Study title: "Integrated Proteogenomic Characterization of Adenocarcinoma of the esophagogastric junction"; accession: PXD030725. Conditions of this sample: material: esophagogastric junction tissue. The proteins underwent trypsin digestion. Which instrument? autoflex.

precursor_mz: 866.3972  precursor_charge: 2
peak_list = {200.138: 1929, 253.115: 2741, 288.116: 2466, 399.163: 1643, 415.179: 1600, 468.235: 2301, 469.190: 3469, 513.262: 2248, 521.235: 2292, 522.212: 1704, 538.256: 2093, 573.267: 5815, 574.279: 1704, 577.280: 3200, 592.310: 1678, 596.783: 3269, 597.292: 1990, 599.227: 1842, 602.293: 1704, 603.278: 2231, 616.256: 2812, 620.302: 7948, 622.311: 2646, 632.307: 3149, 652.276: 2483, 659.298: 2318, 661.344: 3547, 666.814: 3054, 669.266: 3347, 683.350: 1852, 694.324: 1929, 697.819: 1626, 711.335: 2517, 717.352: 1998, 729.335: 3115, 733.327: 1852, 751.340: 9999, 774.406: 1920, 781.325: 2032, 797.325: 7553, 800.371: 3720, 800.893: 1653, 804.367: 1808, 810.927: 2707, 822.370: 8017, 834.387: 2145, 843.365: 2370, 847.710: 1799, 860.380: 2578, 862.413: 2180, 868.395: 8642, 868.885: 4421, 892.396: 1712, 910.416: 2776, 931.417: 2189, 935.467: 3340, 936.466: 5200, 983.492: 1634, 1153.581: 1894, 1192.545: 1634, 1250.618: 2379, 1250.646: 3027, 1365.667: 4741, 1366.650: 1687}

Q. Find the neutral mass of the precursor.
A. That works out to 1730.780 Da: (m/z − 1.00728) × 2.

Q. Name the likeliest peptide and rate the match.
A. FQSSAVMALQEASEAY
Confidence: almost certain, 99%

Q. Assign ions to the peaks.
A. 253.115: y2+; 469.190: y4+; 669.266: y6+; 797.325: y7+; 910.416: y8+; 521.235: b5+; 620.302: b6+; 751.340: b7+; 822.370: b8+; 935.467: b9+; 1192.545: b11+; 522.212: y5-H2O+; 892.396: y8-H2O+; 602.293: b6-H2O+; 603.278: b6-NH3+; 733.327: b7-H2O+; 804.367: b8-H2O+; 288.116: internal EAS

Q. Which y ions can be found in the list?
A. y2, y4, y6, y7 and y8.

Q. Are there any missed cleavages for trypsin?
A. None present.